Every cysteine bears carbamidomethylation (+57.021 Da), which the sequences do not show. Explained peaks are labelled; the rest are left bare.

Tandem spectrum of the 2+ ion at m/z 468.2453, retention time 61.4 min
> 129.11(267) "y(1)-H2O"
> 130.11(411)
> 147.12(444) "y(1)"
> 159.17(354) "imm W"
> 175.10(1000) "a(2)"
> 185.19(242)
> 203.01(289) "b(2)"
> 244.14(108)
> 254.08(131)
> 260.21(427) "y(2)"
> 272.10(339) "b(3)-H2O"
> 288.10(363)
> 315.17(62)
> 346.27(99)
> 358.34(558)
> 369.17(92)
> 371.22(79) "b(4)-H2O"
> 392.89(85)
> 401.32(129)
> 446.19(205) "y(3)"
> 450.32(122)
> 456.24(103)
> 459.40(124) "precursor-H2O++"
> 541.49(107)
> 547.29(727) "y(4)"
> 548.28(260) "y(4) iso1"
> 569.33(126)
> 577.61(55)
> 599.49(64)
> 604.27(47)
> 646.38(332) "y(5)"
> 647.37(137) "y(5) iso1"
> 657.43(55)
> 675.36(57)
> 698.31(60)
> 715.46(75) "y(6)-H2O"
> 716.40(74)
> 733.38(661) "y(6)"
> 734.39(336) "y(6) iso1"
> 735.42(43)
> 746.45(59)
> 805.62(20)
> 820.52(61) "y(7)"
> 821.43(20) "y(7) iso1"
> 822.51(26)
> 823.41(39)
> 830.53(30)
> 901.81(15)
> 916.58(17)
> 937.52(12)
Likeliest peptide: DSSVTWLK
Estimated confidence: 0.99
Runners-up: none
Chemical formula: C42H66N10O14; Calculated mass: 934.4760 Da; Precursor error: +0.1 ppm; Explained intensity: 64%; Bonds covered: 7 of 7; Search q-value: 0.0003; From protein: Apolipoprotein B-100 (apoba, A0A8N7T7N7); Residues: 2193-2200; Species: Danio rerio; Precursor neutral mass: 934.476 Da

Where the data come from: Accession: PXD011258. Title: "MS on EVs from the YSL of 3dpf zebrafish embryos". The sample is from Danio rerio. Sample details: material: extracellular vesicles. Proteolysis: trypsin. Setup: LTQ Orbitrap, HCD. Fragment tolerance: 0.5 m/z.